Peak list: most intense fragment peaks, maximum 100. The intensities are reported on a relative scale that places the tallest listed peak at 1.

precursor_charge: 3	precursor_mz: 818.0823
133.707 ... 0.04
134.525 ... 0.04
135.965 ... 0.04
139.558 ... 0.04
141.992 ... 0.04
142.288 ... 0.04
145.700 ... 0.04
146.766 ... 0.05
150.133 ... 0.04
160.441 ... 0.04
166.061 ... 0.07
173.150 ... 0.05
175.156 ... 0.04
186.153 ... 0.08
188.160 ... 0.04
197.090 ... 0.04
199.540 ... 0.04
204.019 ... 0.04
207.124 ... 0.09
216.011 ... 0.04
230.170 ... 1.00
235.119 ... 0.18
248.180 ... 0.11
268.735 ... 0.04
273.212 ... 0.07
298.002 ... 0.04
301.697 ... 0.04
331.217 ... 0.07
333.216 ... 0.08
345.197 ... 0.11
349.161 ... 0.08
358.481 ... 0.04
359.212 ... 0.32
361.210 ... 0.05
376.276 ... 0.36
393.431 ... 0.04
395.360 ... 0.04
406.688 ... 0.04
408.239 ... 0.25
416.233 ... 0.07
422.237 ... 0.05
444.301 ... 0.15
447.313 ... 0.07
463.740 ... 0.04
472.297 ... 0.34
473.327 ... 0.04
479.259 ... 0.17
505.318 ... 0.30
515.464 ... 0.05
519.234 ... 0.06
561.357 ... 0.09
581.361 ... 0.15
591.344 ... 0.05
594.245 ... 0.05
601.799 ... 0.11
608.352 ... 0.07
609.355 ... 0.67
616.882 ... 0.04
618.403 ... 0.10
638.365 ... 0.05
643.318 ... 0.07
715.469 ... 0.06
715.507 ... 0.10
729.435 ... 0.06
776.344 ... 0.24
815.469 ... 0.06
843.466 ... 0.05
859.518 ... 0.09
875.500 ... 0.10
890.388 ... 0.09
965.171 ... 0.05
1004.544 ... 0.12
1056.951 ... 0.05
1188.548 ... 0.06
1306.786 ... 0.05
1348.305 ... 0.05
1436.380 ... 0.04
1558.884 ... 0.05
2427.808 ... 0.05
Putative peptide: [TMT6plex]-EIHPHNMNM[Oxidation]VEEQIEK[TMT6plex] - fairly confident or [TMT6plex]-EIHPHNM[Oxidation]NMVEEQIEK[TMT6plex] - doubtful
Molecular formula: C99[13C]8H172N26[15N]2O33S2
Explained intensity: 54%
Bond coverage: 11 of 15
Precursor neutral mass: 2451.225 Da
Order not fixed by the main ion series: P4-H5, M7-N8, M9-V10, E12-Q13
Peak identities (first sequence):
mz,ion
376.28,y(1)
505.32,y(2)
618.40,y(3)
875.50,y(5)
1004.54,y(6)
359.21,b(1)
472.30,b(2)
609.36,b(3)
843.47,b(5)
422.24,b(5)++
479.26,b(6)++
601.80,b(8)++
729.44,y(4)-NH3
591.34,b(3)-H2O
331.22,a(1)
444.30,a(2)
581.36,a(3)
815.47,a(5)
349.16,int PHN
594.25,int PHNMN
230.17,whole tag

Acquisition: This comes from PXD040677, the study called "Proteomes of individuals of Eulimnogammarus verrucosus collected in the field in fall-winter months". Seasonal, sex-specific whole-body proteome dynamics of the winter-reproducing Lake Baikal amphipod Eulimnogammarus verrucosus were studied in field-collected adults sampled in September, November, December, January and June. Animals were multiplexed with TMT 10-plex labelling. Proteins were subjected to digestion with trypsin. For these measurements the instrument was Q Exactive HF. Processing: isotope clusters collapsed and converted to charge 1; other peaks left as measured.